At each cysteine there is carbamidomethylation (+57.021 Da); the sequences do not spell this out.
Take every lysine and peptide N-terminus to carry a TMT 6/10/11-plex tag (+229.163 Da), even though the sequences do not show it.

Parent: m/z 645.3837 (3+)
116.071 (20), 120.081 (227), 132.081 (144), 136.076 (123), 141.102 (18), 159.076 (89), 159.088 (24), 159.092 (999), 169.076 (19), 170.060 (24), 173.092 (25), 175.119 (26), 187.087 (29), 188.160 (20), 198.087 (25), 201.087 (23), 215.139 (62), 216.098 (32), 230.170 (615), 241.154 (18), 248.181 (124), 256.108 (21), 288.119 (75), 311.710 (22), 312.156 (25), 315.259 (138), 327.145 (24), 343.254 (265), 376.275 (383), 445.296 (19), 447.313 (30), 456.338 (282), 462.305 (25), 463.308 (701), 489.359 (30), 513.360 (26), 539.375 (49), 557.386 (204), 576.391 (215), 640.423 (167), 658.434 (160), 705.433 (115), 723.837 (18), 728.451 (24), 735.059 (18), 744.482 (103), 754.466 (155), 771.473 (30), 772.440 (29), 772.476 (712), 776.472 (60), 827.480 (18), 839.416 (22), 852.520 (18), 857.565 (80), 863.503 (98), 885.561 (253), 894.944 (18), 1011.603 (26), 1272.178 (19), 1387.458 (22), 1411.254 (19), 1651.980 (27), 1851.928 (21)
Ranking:
* ILTTNLWSAELSK 50%
* IITTNLWSAELSK 50%
Neutral mass: 1933.129 Da
Interpreted peaks, taking the likeliest candidate:
ion	m/z
internal SA	159.076
imm W	159.092
internal AE-CO	173.092
internal TN-H2O	198.087
internal AE	201.087
internal LT	215.139
internal TN	216.098
tag ion	230.170
internal SAE	288.119
a1	315.259
b1	343.254
y1	376.275
y2-H2O	445.296
b2	456.338
y2	463.308
b3-H2O	539.375
b3	557.386
y3	576.391
b4-H2O	640.423
b4	658.434
y4	705.433
a5	744.482
b5-H2O	754.466
b5	772.476
y5	776.472
a6	857.565
y6	863.503
b6	885.561

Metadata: The sample was digested using trypsin. Tandem mass spectra were obtained on Q Exactive by means of HCD fragmentation.